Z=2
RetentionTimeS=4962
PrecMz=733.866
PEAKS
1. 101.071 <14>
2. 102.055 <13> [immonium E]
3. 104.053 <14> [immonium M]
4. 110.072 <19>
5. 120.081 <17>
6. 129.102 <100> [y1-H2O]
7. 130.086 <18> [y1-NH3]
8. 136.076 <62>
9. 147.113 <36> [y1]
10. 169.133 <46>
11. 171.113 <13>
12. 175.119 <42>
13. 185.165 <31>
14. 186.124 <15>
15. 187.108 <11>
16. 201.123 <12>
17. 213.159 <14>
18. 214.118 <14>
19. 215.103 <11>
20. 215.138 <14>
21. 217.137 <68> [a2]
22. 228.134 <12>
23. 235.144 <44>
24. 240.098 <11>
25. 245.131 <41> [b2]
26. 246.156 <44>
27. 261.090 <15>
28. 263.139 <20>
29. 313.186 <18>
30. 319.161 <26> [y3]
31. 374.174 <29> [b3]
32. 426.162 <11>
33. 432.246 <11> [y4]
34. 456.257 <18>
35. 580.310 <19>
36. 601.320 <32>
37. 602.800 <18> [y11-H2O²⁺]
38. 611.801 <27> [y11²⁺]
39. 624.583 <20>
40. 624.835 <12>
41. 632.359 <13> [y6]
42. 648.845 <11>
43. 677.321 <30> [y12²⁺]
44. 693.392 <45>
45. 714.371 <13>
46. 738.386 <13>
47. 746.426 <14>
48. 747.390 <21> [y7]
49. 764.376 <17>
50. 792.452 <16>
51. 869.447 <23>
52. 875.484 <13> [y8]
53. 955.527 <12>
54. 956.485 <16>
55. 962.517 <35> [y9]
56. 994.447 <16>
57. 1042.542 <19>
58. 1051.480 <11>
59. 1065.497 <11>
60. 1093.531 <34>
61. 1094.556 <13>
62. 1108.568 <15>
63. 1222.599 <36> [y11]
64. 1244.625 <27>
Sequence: LMEMSKDSLLGDK, very strong, 99%
Mods: none; Molecular formula: C61H107N15O22S2; Bonds covered: 10 of 12; Taxon: Homo sapiens; Order taken from the database: S8-L9, G11-D12

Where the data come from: The study covers Homo sapiens and Mus musculus. Enzymatic digestion was performed using trypsin. Run on Q Exactive.